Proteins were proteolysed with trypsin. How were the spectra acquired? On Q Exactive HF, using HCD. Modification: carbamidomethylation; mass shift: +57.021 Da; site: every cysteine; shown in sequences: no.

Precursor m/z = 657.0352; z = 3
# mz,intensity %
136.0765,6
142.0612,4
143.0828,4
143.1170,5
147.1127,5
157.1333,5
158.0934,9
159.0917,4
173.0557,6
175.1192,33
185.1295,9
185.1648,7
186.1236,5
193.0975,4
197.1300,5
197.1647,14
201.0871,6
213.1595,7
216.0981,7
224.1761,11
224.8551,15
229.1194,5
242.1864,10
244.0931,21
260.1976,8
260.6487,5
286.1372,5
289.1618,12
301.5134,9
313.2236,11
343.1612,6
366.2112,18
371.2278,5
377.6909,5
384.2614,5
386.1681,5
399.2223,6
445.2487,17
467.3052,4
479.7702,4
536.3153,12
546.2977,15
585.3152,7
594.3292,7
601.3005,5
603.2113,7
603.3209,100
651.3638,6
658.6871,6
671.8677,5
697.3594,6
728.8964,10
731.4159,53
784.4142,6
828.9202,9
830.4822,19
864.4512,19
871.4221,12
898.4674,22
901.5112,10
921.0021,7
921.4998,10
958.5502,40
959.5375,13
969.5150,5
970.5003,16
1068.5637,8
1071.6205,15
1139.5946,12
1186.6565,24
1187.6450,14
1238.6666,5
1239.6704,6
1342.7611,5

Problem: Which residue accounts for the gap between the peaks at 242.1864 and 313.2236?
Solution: Gap of 71.0372 observed, consistent with residue mass 71.0371 for alanine (A).

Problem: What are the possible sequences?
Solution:
  KLAAENGVDLGAVKGTGVGGR	near certain

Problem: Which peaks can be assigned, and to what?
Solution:
AA internal: 143.0828
LA-CO internal: 157.1333
y1-NH3: 158.0934
y1: 175.1192
LA internal: 185.1295
KG internal: 186.1236
AE internal: 201.0871
GTG internal: 216.0981
b2-H2O: 224.1761
DL internal: 229.1194
b2: 242.1864
EN internal: 244.0931
DLG internal: 286.1372
y3: 289.1618
b3: 313.2236
y8^2: 366.2112
b4: 384.2614
AAEN internal: 386.1681
y5: 445.2487
y11^2: 479.7702
y12^2: 536.3153
y6: 546.2977
y7-H2O: 585.3152
y7: 603.3209
prec-NH3^3: 651.3638
y15^2: 671.8677
y16^2: 728.8964
y8: 731.4159
y17-H2O^2: 784.4142
y9: 830.4822
y19^2: 864.4512
b9: 898.4674
y10: 901.5112
y20^2: 921.0021
y20^2 isotope: 921.4998
y11: 958.5502
b11: 1068.5637
y12: 1071.6205
b12: 1139.5946
y13: 1186.6565
b13: 1238.6666
b13 isotope: 1239.6704
y15: 1342.7611

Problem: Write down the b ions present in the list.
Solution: b2, b3, b4, b9, b11, b12 and b13.

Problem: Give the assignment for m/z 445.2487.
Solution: m/z 445.2487 is identified as y5, representing the last 5 residues (GVGGR), charge 1+.

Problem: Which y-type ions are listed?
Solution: y1, y3, y5, y6, y7, y8, y9, y10, y11, y12, y13, y15, y16, y19 and y20.